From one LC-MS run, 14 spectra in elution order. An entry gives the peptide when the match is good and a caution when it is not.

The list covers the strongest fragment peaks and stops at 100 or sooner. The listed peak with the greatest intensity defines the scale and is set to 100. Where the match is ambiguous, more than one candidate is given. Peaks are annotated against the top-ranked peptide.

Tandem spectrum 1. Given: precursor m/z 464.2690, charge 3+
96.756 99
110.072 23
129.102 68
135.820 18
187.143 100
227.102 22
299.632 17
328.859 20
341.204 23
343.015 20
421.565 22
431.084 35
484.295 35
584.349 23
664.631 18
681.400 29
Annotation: 584.349 y5, 681.400 y6, 341.204 y6 2+, 484.295 b4, 129.102 y1-H2O
Call: RQAKPEPPRPSK
Confidence: good
Chemical formula: C60H103N21O17
Precursor mass error: +0.8 ppm
Source protein: Plectin/eS10 N-terminal domain-containing protein (TRIADDRAFT_36386, B3S5Q3)

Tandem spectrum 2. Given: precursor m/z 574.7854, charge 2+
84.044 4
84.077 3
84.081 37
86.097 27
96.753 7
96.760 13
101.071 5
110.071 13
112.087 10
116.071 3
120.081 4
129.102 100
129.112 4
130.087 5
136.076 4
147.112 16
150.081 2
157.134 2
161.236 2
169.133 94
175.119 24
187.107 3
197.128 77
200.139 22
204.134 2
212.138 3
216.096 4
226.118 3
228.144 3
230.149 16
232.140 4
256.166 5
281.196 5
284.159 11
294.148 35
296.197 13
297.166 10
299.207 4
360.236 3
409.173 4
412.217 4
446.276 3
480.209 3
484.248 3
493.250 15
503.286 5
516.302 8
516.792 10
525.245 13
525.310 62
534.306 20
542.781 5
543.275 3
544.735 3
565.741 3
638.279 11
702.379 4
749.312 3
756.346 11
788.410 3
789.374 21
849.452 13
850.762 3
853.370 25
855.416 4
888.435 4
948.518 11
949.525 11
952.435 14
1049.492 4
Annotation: 147.112 y1, 294.148 y2, 409.173 y3, 480.209 y4, 638.279 y6, 853.370 y8, 952.435 y9, 1049.492 y10, 525.245 y10 2+, 197.128 b2, 296.197 b3, 855.416 b9, 129.102 y1-H2O, 130.087 y1-NH3, 230.149 y2-CH4SO, 749.312 y7-NH3, 789.374 y8-CH4SO, 888.435 y9-CH4SO, 493.250 y10-CH4SO 2+, 169.133 a2, 542.781 precursor-CH4SO 2+, 284.159 PVS internal, 412.217 PVSQ internal, 84.044 immonium Q-NH3, 84.081 immonium K-NH3, 101.071 immonium Q
Call: VPVSQSAADM(ox)K
Confidence: firm
Chemical formula: C47H81N13O18S
Precursor mass error: +1.7 ppm
Source protein: Guanine nucleotide-binding protein subunit gamma (TRIADDRAFT_37130, B3RMM7)
Likely also present: AKVFENVGKR [z=2] - 175.119 y1, 200.139 b2, 299.207 b3, 360.236 y3, 446.276 b4, 849.452 y7, 948.518 y8

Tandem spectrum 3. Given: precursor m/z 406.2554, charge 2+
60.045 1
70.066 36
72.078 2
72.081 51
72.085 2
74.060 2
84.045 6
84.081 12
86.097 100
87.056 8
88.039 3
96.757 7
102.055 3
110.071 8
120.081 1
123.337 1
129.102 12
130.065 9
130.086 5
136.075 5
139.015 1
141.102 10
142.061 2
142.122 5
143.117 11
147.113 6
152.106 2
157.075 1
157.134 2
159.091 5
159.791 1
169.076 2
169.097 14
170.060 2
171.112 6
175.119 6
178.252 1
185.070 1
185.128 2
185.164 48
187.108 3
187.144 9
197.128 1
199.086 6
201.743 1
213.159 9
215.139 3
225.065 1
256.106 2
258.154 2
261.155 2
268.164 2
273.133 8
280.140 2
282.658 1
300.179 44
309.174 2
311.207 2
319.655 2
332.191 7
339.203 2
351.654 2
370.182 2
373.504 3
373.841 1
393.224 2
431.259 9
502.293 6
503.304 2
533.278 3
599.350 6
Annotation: 147.113 y1, 261.155 y2, 332.191 y3, 431.259 y4, 502.293 y5, 599.350 y6, 300.179 y6 2+, 213.159 b2, 129.102 y1-H2O, 130.086 y1-NH3, 185.164 a2, 141.102 PA-CO internal, 143.117 AV-CO internal, 169.097 PA internal, 171.112 AV internal, 197.128 VP internal, 268.164 VPA internal, 339.203 PAVA internal, 70.066 immonium P, 72.081 immonium V, 84.081 immonium K-NH3, 86.097 immonium L/I, 87.056 immonium N
Call: LVPAVANK
Confidence: firm
Chemical formula: C37H66N10O10
Precursor mass error: -0.1 ppm
Source protein: Aminopeptidase (TRIADDRAFT_22803, B3RRX5)

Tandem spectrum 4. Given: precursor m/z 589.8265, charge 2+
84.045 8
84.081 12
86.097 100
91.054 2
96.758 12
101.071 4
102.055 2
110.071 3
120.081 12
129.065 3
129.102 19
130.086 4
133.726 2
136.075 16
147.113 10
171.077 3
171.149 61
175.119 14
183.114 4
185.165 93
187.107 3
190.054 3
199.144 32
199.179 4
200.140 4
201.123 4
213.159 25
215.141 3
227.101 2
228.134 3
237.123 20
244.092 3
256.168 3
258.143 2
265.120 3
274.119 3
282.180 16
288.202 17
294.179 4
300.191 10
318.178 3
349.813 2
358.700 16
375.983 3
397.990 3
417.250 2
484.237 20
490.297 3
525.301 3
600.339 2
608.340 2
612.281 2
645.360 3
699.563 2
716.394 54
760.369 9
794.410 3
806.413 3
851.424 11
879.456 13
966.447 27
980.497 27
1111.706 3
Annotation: 175.119 y1, 490.297 y4, 716.394 y6, 358.700 y6 2+, 879.456 y7, 980.497 y8, 199.144 b2, 300.191 b3, 282.180 b3-H2O, 171.149 a2, 183.114 VT-H2O internal, 201.123 VT internal, 215.141 LT internal, 227.101 PE internal, 237.123 TY-CO internal, 265.120 TY internal, 84.045 immonium E-H2O, 86.097 immonium L/I, 102.055 immonium E, 136.075 immonium Y
Call: VVTYPELTTR
Confidence: good
Chemical formula: C53H87N13O17
Precursor mass error: +3.5 ppm
Source protein: Phenylalanine--tRNA ligase beta subunit (TRIADDRAFT_50402, B3RZG9)

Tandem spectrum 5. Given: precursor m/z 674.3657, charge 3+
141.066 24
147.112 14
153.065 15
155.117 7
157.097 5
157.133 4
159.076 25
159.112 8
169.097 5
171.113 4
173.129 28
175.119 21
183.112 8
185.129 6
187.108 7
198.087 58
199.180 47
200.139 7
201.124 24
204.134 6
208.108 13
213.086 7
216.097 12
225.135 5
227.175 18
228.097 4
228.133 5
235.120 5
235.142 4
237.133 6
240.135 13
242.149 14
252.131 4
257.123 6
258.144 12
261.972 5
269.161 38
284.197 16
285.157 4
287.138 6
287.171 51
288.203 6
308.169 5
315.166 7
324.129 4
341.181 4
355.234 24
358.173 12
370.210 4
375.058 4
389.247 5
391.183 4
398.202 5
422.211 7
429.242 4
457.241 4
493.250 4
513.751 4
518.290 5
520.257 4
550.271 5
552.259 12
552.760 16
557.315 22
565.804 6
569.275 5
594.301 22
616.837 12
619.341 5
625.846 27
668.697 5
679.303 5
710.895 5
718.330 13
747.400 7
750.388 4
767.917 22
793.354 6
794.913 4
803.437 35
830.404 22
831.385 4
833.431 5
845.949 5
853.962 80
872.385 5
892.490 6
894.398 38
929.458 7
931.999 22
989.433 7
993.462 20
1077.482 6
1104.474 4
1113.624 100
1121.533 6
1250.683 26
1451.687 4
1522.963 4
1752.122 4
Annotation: 175.119 y1, 288.203 y2, 389.247 y3, 518.290 y4, 619.341 y5, 747.400 y6, 1113.624 y10, 557.315 y10 2+, 1250.683 y11, 625.846 y11 2+, 710.895 y13 2+, 767.917 y14 2+, 803.437 y15 2+, 853.962 y16 2+, 931.999 y18 2+, 159.076 b2, 216.097 b3, 315.166 b4, 616.837 y11-H2O 2+, 794.913 y15-NH3 2+, 141.066 b2-H2O, 198.087 b3-H2O, 398.202 b5-H2O, 287.171 a4, 157.097 GV internal, 171.113 AV internal, 173.129 VT-CO internal, 183.112 VT-H2O internal, 200.139 VQ-CO internal, 201.124 VT internal, 228.133 VQ internal, 235.120 HP internal, 237.133 VH internal, 240.135 TGV-H2O internal, 257.123 ANA internal, 258.144 TGV internal, 285.157 NAV internal, 308.169 AVH internal, 358.173 TANA internal, 422.211 NAVH internal
Call: GTGVTANAVHPGLVQTETLR
Confidence: firm
Chemical formula: C86H145N27O29
Precursor mass error: +2.5 ppm
Source protein: Retinol dehydrogenase 13 (TRIADDRAFT_26230, B3RZ14)
Likely also present: LLQVTNEDM(ox)IR [z=2] - 227.175 b2, 355.234 b3, 679.303 y5, 793.354 y6, 894.398 y7, 993.462 y8

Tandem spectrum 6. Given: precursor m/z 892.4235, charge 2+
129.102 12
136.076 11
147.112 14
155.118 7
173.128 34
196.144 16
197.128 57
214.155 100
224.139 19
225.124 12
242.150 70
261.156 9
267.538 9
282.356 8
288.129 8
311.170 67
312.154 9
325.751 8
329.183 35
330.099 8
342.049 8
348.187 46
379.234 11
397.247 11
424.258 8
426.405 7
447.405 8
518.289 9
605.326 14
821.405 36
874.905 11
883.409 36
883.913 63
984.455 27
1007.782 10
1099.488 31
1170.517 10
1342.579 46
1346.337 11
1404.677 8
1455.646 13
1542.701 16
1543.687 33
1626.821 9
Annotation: 147.112 y1, 261.156 y2, 348.187 y3, 518.289 y5, 605.326 y6, 821.405 y8, 984.455 y9, 1099.488 y10, 1170.517 y11, 1342.579 y13, 1455.646 y14, 1542.701 y15, 242.150 b2, 329.183 b3, 129.102 y1-H2O, 224.139 b2-H2O, 225.124 b2-NH3, 311.170 b3-H2O, 312.154 b3-NH3, 424.258 b4-H2O, 214.155 a2, 883.409 precursor-H2O 2+, 883.913 precursor-NH3 2+, 136.076 immonium Y
Call: QLSIGDADYSESGLSNK
Confidence: firm
Chemical formula: C74H118N20O31
Precursor mass error: +2.9 ppm
Source protein: Transketolase-like pyrimidine-binding domain-containing protein (TRIADDRAFT_19360, B3RJT4)

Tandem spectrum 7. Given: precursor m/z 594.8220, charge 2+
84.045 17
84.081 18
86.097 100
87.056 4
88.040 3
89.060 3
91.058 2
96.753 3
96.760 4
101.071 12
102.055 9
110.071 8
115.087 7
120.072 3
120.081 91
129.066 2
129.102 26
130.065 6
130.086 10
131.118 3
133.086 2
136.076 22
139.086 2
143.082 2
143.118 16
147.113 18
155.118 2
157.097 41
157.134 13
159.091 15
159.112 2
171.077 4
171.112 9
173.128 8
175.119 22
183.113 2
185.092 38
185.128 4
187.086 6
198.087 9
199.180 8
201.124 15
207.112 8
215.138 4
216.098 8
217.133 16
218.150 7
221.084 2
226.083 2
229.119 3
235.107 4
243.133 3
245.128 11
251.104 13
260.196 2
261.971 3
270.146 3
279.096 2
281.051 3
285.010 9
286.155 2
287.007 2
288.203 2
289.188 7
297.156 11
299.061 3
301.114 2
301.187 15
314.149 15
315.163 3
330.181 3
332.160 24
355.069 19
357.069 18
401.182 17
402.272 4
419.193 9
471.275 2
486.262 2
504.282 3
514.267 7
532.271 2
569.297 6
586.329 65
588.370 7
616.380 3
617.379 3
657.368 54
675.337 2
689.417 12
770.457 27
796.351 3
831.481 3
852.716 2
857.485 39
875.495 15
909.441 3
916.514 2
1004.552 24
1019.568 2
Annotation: 175.119 y1, 288.203 y2, 586.329 y5, 657.368 y6, 770.457 y7, 857.485 y8, 1004.552 y9, 185.092 b2, 332.160 b3, 419.193 b4, 532.271 b5, 314.149 b3-H2O, 401.182 b4-H2O, 514.267 b5-H2O, 157.097 a2, 504.282 a5, 157.134 LA-CO internal, 173.128 SL-CO internal, 183.113 SL-H2O internal, 185.128 LA internal, 201.124 SL internal, 207.112 FS-CO internal, 217.133 PF-CO internal, 235.107 FS internal, 245.128 PF internal, 86.097 immonium L/I, 87.056 immonium N, 120.081 immonium F
Call: SPFSLAPNSLR
Confidence: firm
Chemical formula: C53H85N15O16
Precursor mass error: -0.4 ppm
Source protein: Gamma-butyrobetaine dioxygenase (TRIADDRAFT_25346, B3RYG1)

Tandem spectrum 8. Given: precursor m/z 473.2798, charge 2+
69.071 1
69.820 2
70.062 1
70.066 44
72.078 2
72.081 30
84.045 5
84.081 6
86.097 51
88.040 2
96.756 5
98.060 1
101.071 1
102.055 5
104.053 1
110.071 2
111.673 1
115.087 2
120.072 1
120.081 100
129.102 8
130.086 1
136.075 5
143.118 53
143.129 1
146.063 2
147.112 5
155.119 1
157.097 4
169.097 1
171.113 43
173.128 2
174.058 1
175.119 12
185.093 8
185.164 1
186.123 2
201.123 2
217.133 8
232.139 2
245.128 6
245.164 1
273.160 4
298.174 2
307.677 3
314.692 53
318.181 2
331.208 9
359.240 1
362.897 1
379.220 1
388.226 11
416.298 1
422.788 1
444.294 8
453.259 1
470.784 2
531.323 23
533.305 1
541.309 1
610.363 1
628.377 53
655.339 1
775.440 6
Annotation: no ion series assigned
Call: not identified

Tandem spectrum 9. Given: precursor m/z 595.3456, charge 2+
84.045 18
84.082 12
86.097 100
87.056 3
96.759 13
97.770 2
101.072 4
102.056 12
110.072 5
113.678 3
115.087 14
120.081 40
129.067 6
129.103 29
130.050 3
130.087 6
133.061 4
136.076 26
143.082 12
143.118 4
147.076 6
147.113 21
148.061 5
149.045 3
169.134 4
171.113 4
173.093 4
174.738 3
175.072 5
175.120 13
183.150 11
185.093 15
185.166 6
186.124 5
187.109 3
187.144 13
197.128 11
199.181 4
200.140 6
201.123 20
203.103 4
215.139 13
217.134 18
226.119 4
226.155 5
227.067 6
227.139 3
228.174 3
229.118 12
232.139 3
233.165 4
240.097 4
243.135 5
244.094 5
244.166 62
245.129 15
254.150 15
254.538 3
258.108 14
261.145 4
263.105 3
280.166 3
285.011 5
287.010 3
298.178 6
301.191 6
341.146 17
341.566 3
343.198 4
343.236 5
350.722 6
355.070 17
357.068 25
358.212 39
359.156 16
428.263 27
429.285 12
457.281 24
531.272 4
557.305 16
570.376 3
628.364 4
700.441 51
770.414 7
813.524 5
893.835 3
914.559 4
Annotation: 147.113 y1, 244.166 y2, 343.236 y3, 700.441 y6, 350.722 y6 2+, 813.524 y7, 175.072 b2, 129.103 y1-H2O, 130.087 y1-NH3, 226.155 y2-H2O, 227.139 y2-NH3, 258.108 b3-H2O, 359.156 b4-H2O, 147.076 a2, 358.212 LPF internal, 457.281 PFLV internal, 84.082 immonium K-NH3, 86.097 immonium L/I, 120.081 immonium F
Call: SSTTLPFLVPK
Confidence: firm
Chemical formula: C56H92N12O16
Precursor mass error: +1.0 ppm
Source protein: TOG domain-containing protein (TRIADDRAFT_58366, B3S1W8)

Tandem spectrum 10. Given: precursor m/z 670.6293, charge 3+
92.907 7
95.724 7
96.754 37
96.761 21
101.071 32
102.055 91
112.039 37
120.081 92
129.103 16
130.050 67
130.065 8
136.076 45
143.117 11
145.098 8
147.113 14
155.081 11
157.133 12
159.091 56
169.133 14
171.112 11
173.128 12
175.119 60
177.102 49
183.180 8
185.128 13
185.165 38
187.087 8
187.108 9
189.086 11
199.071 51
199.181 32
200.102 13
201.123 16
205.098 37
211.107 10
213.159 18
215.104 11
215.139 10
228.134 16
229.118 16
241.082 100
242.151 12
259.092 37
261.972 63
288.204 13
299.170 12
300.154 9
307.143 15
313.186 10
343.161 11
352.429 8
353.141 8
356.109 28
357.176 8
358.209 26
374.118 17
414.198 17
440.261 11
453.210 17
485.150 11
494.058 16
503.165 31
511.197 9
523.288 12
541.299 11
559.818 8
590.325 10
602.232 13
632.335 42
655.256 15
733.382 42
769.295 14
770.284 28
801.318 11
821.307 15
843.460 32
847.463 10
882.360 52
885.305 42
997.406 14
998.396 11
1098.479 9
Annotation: 147.113 y1, 307.143 y2, 511.197 y4, 655.256 y6, 769.295 y7, 997.406 y9, 130.050 b1, 259.092 b2, 503.165 b4, 602.232 b5, 801.318 b7, 129.103 y1-H2O, 241.082 b2-H2O, 485.150 b4-H2O, 102.055 a1, 299.170 VQA internal, 313.186 QAL internal, 343.161 DVQ internal, 356.109 EED-H2O internal, 374.118 EED internal, 414.198 DVQA internal, 101.071 immonium Q
Call: (ac)-SEEDVQALVIDNGSGM(ox)C(cam)K
Confidence: firm
Chemical formula: C80H132N22O34S2
Precursor mass error: -2.8 ppm
Source protein: Actin (actin, Q7YTV5)

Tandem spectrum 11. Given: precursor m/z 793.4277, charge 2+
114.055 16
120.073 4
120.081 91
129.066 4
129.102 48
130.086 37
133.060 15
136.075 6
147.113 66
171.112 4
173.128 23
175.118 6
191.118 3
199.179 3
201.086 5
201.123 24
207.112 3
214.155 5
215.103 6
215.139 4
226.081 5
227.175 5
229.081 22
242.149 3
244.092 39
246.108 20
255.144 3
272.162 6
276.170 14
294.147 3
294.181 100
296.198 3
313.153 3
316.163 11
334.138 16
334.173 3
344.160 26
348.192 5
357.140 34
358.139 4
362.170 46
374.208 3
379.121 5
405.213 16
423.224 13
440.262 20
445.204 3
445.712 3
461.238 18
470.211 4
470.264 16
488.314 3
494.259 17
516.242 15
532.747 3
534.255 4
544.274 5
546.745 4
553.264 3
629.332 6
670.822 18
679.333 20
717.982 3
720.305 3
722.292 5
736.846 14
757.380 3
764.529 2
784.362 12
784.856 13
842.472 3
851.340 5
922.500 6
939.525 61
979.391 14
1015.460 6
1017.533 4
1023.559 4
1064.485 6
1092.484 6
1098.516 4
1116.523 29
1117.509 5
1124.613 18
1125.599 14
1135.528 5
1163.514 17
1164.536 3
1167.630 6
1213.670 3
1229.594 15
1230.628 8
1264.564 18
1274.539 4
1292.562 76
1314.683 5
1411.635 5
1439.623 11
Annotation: 175.118 y1, 488.314 y4, 842.472 y7, 939.525 y8, 470.264 y8 2+, 1167.630 y10, 1314.683 y11, 201.123 b2, 272.162 b3, 534.255 b5, 922.500 y8-NH3, 516.242 b5-H2O, 629.332 b6-H2O, 173.128 a2, 334.138 AFD internal, 423.224 DIPP internal, 120.081 immonium F
Call: TVAFDIPPQEILSR
Confidence: good
Chemical formula: C72H116N18O22
Precursor mass error: -6.5 ppm
Source protein: Band 7 domain-containing protein (TRIADDRAFT_36941, B3RKV9)

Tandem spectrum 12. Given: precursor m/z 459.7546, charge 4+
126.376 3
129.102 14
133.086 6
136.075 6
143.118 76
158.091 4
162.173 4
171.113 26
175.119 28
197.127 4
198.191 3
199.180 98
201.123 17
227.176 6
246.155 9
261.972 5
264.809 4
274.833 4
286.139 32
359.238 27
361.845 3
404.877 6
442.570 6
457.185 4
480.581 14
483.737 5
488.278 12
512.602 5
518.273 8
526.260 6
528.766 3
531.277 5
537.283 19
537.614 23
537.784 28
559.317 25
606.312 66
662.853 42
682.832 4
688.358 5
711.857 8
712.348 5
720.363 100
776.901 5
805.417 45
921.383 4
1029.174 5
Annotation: 175.119 y1, 246.155 y2, 359.238 y3, 488.278 y4, 559.317 y5, 688.358 y6, 537.784 y9 2+, 606.312 y10 2+, 662.853 y11 2+, 720.363 y12 2+, 480.581 y12 3+, 776.901 y13 2+, 518.273 y13 3+, 805.417 y14 2+, 537.283 y14 3+, 227.176 b2, 158.091 y1-NH3, 528.766 y9-H2O 2+, 711.857 y12-NH3 2+, 199.180 a2, 143.118 IG-CO internal, 171.113 IG internal, 286.139 GLD internal, 537.614 y14 3+ isotope
Call: LIGLDIHRETEAEIAR
Confidence: firm
Chemical formula: C79H134N24O26
Precursor mass error: -0.4 ppm
Source protein: Aminotransferase class I/classII large domain-containing protein (TRIADDRAFT_58556, B3S311)

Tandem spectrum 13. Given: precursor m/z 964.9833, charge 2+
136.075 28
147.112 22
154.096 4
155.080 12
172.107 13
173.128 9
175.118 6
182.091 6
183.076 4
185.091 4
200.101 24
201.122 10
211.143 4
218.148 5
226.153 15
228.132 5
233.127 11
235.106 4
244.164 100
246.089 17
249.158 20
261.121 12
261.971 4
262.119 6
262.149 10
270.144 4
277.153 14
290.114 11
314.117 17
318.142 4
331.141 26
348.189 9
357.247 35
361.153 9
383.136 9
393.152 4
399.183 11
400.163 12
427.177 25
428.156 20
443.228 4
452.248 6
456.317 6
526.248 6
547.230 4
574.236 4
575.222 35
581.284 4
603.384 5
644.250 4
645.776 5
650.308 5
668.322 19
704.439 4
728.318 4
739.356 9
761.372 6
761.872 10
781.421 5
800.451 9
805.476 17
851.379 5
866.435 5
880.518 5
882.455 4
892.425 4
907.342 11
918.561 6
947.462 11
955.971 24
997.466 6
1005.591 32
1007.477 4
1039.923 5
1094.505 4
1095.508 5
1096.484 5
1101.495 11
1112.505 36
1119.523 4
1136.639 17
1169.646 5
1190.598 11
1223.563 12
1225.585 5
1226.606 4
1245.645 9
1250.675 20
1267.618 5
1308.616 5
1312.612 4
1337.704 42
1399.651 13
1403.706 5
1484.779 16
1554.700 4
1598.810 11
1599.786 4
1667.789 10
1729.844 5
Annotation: 147.112 y1, 244.164 y2, 357.247 y3, 456.317 y4, 603.384 y5, 805.476 y7, 918.561 y8, 1005.591 y9, 1136.639 y10, 1250.675 y11, 1337.704 y12, 1484.779 y13, 1598.810 y14, 1729.844 y15, 200.101 b2, 331.141 b3, 226.153 y2-H2O, 182.091 b2-H2O, 183.076 b2-NH3, 314.117 b3-NH3, 427.177 b4-H2O, 428.156 b4-NH3, 574.236 b5-H2O, 575.222 b5-NH3, 907.342 b8-NH3, 1554.700 b14-H2O, 1667.789 b15-H2O, 172.107 a2, 955.971 precursor-H2O 2+, 173.128 SL-CO internal, 201.122 SL internal, 211.143 LP internal, 235.106 FS internal, 246.089 MN internal, 262.119 NF internal, 348.189 TFV internal
Call: QAMNFSNMSLTTFVLPK
Confidence: firm
Chemical formula: C86H137N21O25S2
Precursor mass error: -0.8 ppm
Source protein: Large ribosomal subunit protein eL14 (TRIADDRAFT_37572, B3RVP0)

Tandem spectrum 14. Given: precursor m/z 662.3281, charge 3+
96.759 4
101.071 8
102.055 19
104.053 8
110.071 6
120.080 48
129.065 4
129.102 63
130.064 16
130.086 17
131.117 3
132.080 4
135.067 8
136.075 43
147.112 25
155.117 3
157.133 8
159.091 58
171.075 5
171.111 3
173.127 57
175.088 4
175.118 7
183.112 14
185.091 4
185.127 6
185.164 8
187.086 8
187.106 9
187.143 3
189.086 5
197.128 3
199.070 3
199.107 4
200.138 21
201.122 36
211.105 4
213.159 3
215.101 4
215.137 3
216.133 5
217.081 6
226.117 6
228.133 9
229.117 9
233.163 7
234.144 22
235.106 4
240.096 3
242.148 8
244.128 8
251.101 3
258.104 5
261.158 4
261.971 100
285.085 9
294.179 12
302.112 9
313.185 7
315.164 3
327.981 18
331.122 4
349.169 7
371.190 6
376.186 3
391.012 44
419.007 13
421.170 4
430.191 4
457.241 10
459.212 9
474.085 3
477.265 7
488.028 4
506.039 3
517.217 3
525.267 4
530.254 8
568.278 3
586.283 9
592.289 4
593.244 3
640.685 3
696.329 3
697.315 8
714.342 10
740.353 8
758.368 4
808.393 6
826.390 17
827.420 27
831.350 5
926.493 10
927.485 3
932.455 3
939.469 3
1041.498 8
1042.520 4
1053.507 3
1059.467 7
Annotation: 147.112 y1, 294.179 y2, 457.241 y3, 586.283 y4, 714.342 y5, 827.420 y6, 926.493 y7, 229.117 b2, 758.368 b8, 1059.467 b10, 129.102 y1-H2O, 130.086 y1-NH3, 568.278 y4-H2O, 696.329 y5-H2O, 697.315 y5-NH3, 211.105 b2-H2O, 525.267 b5-H2O, 740.353 b8-H2O, 102.055 a1, 201.122 a2, 315.164 AKD internal, 331.122 DSGA internal, 371.190 LQE internal, 421.170 QEY internal, 101.071 immonium Q, 120.080 immonium F, 136.075 immonium Y, 159.091 immonium W
Call: EVAKDSGAWDVLQEYFK
Confidence: firm
Chemical formula: C91H133N21O29
Precursor mass error: +2.3 ppm
Source protein: 40S ribosomal protein S12 (TRIADDRAFT_36212, B3S0X8)

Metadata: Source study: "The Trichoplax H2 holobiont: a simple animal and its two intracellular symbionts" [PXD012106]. The material is from Trichoplax sp. H2. Recorded for this sample: material: whole animals. The sample was digested using trypsin. The spectra come from Q Exactive, and fragmentation was by HCD.